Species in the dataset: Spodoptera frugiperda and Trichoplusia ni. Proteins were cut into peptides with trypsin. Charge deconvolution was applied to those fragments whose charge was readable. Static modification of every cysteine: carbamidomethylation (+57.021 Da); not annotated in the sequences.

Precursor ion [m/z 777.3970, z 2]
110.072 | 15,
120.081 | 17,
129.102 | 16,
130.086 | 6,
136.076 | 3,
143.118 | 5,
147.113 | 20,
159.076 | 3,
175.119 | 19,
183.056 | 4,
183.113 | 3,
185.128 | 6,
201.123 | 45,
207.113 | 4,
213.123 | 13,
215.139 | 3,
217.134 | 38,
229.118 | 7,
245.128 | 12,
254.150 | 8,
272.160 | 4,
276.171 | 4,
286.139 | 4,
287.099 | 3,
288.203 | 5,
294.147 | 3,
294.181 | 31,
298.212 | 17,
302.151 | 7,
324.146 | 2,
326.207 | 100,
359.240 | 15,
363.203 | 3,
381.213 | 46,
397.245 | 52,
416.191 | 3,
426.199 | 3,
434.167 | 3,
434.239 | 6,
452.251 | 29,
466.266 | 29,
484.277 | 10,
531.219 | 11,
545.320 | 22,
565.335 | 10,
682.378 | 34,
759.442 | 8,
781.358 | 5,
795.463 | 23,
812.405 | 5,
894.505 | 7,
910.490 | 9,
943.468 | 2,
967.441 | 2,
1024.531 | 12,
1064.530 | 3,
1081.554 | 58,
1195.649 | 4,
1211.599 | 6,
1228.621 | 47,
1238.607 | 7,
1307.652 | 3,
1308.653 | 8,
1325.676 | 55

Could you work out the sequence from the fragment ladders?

The precursor at m/z 777.3970, charge 2+, has a neutral mass of 1552.779 Da.

In the y series, reading runs from the C-terminus and begins at water plus a proton (19.018):
y1 175.119: +156.101 = R
y2 288.203: +113.084 = L/I
y3 359.240: +71.037 = A
y4 545.320: +186.080 = W
y5 682.378: +137.058 = H
y6 795.463: +113.085 = L/I
y7 910.490: +115.027 = D
y8 1024.531: +114.041 = N
y9 1081.554: +57.023 = G
y10 1228.621: +147.067 = F
y11 1325.676: +97.055 = P
Difference between MH+ and the last y ion: 228.11 = a gap, perhaps D + L/I, or E + V, or M + P

What the steps support is <gap 228.11>PFGNDLHWALR; they leave the rest open. Any L could be I.

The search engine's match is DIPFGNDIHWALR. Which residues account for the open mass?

228.11: DI, 228.111 by calculation
Total: 1552.779 Da calculated, 1552.779 Da from the precursor.

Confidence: very high, 99%
Peak assignments:
175.119,y1 +R
288.203,y2 +L
359.240,y3 +A
545.320,y4 +W
682.378,y5 +H
795.463,y6 +I
910.490,y7 +D
1024.531,y8 +N
1081.554,y9 +G
1228.621,y10 +F
1325.676,y11 +P
229.118,b2 +DI
1064.530,y9-NH3
1211.599,y10-NH3
1308.653,y11-NH3
201.123,a2
185.128,AL internal
217.134,PF-CO internal
245.128,PF internal
287.099,GND internal
302.151,PFG internal
324.146,HW internal
416.191,PFGN internal
434.167,FGND internal
531.219,PFGND internal
110.072,H immonium
120.081,F immonium